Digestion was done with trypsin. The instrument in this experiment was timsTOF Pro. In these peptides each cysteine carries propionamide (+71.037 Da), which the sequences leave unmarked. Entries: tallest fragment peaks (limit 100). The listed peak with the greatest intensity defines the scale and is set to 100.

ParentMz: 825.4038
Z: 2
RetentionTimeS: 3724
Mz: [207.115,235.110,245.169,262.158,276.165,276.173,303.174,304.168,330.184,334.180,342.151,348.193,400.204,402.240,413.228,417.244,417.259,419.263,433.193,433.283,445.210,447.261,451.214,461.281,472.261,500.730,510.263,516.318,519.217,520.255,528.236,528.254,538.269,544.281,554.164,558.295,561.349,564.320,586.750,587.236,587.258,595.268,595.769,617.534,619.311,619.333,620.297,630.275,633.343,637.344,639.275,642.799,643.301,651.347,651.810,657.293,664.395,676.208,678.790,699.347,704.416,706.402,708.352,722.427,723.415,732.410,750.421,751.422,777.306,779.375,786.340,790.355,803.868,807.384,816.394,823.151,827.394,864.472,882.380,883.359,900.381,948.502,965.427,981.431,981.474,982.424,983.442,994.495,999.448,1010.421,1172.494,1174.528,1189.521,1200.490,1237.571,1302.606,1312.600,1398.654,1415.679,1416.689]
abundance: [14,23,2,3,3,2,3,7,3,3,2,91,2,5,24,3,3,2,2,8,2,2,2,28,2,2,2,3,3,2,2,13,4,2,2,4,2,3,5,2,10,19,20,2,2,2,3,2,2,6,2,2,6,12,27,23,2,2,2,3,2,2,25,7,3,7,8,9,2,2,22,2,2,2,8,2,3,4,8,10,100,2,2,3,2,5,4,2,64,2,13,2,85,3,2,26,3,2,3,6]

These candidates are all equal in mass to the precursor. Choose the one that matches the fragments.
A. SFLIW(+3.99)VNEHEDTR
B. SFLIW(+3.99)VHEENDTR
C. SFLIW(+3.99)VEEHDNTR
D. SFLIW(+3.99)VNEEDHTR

D, which is SFLIW(+3.99)VNEEDHTR.

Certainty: 90%
Matched peaks:
- 207.12: a2
- 235.11: b2
- 276.17: y2
- 276.17: internal IW(+3.99)-CO
- 304.17: internal IW(+3.99)
- 330.18: b3-H2O
- 348.19: b3
- 413.23: y3
- 433.28: a4
- 461.28: b4
- 516.32: internal LIW(+3.99)V
- 528.25: y4
- 564.32: internal FLIW(+3.99)
- 586.75: y9-NH3 2+
- 595.27: y9 2+
- 595.77: y9 2+ 13C
- 633.34: b5-H2O
- 639.28: y5-H2O
- 642.80: y10-H2O 2+
- 643.30: y10-NH3 2+
- 651.35: b5
- 651.81: y10 2+
- 657.29: y5
- 699.35: y11-H2O 2+
- 708.35: y11 2+
- 722.43: a6
- 732.41: b6-H2O
- 750.42: b6
- 786.34: y6
- 816.39: parent-H2O 2+
- 864.47: b7
- 882.38: y7-H2O
- 883.36: y7-NH3
- 900.38: y7
- 981.43: y8-H2O
- 982.42: y8-NH3
- 999.45: y8
- 1172.49: y9-NH3
- 1189.52: y9
- 1237.57: b10
- 1302.61: y10
- 1398.65: y11-NH3
- 1415.68: y11